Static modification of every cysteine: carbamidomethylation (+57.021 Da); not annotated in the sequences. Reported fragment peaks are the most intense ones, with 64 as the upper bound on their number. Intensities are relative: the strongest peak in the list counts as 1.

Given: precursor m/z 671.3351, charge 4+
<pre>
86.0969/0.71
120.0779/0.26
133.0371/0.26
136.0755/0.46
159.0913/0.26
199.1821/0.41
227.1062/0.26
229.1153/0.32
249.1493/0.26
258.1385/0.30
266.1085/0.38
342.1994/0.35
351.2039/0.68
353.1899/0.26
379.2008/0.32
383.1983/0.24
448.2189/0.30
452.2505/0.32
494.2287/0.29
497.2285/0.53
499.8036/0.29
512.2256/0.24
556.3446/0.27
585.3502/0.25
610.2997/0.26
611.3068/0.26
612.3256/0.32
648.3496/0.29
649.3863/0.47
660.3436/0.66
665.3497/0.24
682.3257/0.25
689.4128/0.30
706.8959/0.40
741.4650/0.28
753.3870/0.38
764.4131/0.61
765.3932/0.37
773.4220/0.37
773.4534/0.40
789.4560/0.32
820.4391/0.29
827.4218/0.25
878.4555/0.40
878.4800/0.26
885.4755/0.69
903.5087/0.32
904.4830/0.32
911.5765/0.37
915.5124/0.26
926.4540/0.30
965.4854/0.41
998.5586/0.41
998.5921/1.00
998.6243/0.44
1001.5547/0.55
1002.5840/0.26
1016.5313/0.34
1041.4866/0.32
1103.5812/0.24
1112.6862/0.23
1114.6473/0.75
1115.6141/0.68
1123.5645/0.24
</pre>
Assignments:
585.3502: y5
741.4650: y6
911.5765: y8
998.5921: y9
499.8036: y9^2+
556.3446: y10^2+
649.3863: y11^2+
706.8959: y12^2+
764.4131: y13^2+
885.4755: y15^2+
965.4854: y16^2+
512.2256: b5
753.3870: b8
266.1085: b3-H2O
379.2008: b4-H2O
494.2287: b5-H2O
86.0969: L/I immonium
159.0913: W immonium
Proposed peptide: EGPIDLGACNQDDWISAVRPVIEK, probable
Modifications: only the fixed ones
Molecular formula: C116H184N32O39S
Intensity explained: 32%
Backbone bonds with an ion: 11 of 23
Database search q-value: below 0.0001
Organism: Homo sapiens
Measured neutral mass: 2681.311 Da
Order not shown by the fragments: E1-D5, L6-A8, N10-Q11, A17-V18, P20-K24

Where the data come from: Organism(s): Homo sapiens. Sample conditions: strain: 414C2 induced pluripotent stem cell line; material: cells. Digestion: trypsin. Acquired on TripleTOF 5600.